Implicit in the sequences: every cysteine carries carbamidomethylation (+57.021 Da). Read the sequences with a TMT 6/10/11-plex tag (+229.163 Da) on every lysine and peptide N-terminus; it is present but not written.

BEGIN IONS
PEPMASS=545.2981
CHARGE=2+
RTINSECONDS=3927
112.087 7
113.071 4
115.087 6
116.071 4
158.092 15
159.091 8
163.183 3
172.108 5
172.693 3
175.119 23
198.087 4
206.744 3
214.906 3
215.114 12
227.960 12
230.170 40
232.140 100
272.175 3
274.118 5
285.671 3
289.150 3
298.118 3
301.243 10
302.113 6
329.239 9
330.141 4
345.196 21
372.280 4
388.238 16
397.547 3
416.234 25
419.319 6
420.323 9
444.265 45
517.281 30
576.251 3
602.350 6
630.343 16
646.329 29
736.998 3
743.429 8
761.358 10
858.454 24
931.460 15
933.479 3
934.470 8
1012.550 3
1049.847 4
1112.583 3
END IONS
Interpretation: VDWLDGR
Confidence: near certain
PTMs: only the fixed ones | Elemental formula: C46[13C]4H77N12[15N]O14 | Theoretical neutral mass: 1088.5817 Da | Precursor error: -0.1 ppm | Intensity explained: 64% | Cleavages seen: 6 of 6 | Source protein: HL04814p (slf, Q8SZK9) | Position in protein: 70-76 | Organism: Drosophila melanogaster | Precursor neutral mass: 1088.582 Da
Assigned peaks:
immonium R-NH3: 112.087
y(1)-NH3: 158.092
immonium W: 159.091
y(1): 175.119
y(2)-NH3: 215.114
whole tag: 230.170
y(2): 232.140
internal DW-CO: 274.118
a(1): 301.243
internal DW: 302.113
b(1): 329.239
y(3)-NH3: 330.141
b(2): 444.265
a(3): 602.350
b(3): 630.343
y(5): 646.329
b(4): 743.429
y(6): 761.358
b(5): 858.454

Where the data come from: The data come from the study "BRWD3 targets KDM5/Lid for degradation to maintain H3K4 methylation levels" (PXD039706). Sampled organism(s): Drosophila melanogaster. The protease here was trypsin. Spectra were recorded on Orbitrap Fusion using HCD fragmentation.